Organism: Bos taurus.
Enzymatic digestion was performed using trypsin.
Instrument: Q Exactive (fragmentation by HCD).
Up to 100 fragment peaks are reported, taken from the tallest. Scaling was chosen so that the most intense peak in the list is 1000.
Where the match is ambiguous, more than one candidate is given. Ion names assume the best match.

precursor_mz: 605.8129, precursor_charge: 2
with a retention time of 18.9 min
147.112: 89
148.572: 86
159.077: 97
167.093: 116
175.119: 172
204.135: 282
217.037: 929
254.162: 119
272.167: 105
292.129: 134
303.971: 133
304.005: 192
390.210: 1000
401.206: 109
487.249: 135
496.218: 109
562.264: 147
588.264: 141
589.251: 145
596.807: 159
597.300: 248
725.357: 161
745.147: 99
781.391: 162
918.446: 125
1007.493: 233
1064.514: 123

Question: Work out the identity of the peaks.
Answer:
147.112: y1 +K
204.135: y2 +G
487.249: y5 +GPE
254.162: b2 +RP
781.391: b7
1007.493: b9 +PE
1064.514: b10 +G
596.807: p-H2O++
597.300: p-NH3++

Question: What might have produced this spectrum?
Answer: RPDQLNGPEGK
Confidence: almost certain
Other contenders: none found

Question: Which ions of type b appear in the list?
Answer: b2, b7, b9 and b10.